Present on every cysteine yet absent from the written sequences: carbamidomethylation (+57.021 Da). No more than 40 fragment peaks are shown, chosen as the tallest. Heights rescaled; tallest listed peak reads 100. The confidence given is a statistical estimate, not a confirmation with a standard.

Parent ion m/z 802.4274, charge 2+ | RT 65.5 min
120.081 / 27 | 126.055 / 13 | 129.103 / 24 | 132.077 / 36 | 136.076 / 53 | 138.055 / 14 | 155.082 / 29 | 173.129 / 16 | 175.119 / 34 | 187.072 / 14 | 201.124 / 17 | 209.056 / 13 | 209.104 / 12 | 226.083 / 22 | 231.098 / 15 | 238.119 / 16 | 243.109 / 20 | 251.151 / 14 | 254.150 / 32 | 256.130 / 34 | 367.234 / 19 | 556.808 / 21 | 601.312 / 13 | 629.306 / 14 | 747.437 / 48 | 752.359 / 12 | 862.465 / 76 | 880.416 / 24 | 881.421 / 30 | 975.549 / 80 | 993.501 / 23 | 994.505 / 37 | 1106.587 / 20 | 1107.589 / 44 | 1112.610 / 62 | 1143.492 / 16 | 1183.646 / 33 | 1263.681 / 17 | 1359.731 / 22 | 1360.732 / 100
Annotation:
175.12 → y1
747.44 → y7
862.47 → y8
975.55 → y9
1112.61 → y10
556.81 → y10^2+
1183.65 → y11
629.31 → b6
155.08 → b2-18
256.13 → b3-18
601.31 → a6
120.08 → imm. F
Peptide matches:
#1 ATTFAHLDATTVLSR: 0.90
Mods: none
Molecular formula: C70H114N20O23
Matched intensity: 40%
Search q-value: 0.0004
Specificity: one end was not made by the enzyme

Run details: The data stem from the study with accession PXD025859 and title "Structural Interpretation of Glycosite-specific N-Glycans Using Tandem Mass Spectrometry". The study develops StrucGP, an algorithm for interpreting site-specific N-glycan structures on intact glycopeptides from tandem mass spectra. Intact glycopeptides from mouse brain, Drosophila cells and a mixture of four standard glycoproteins were analysed, using different combinations of desalting and enrichment columns and exoglycosidase digestions (sialidase, fucosidase, hexosaminidase, galactosidase) to validate the structure assignments. The sample: organism: Mus musculus; material: brain; treatment: sialidase. Proteins were proteolysed with trypsin. The measurements used Orbitrap Fusion Lumos as the mass spectrometer and HCD for fragmentation.